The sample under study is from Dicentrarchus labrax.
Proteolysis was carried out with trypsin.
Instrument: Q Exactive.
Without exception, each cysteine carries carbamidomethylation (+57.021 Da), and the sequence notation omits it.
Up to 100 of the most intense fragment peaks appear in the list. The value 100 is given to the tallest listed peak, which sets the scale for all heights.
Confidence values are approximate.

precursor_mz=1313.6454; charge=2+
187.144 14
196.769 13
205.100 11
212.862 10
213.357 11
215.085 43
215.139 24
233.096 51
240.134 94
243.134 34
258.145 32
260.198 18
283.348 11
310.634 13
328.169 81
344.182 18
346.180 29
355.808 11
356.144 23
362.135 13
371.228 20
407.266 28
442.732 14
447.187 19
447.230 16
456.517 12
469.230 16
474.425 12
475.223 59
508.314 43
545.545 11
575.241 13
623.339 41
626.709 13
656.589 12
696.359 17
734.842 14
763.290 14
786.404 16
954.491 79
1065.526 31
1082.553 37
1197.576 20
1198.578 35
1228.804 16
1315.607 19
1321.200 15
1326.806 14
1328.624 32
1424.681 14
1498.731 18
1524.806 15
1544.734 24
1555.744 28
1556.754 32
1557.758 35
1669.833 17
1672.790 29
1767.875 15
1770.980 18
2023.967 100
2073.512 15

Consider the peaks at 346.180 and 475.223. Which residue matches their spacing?
Gap: 129.043 | Match: glutamate (E) | Residue mass: 129.043

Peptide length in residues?
Length: 23 residues.

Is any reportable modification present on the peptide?
No modification to report.

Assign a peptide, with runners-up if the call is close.
MTIEKPEELGGLMDQPAYDTFIK, 99%

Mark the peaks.
* 187.144 = int. TI-CO
* 205.100 = a2
* 215.085 = b2-H2O
* 215.139 = int. TI
* 233.096 = b2
* 240.134 = int. EK-H2O
* 243.134 = int. IE
* 258.145 = int. EK
* 260.198 = y2
* 328.169 = b3-H2O
* 344.182 = int. TIE
* 346.180 = b3
* 356.144 = int. PEE
* 371.228 = int. IEK
* 407.266 = y3
* 447.187 = int. PAYD
* 447.230 = a4
* 469.230 = int. PEEL
* 475.223 = b4
* 508.314 = y4
* 623.339 = y5
* 786.404 = y6
* 954.491 = y8
* 1065.526 = y9-NH3
* 1082.553 = y9
* 1197.576 = y10
* 1328.624 = y11
* 1424.681 = y12-NH3
* 1498.731 = y13
* 1544.734 = b14
* 1555.744 = y14
* 1556.754 = y14 iso1
* 1557.758 = y14 iso2
* 1672.790 = b15
* 2023.967 = y18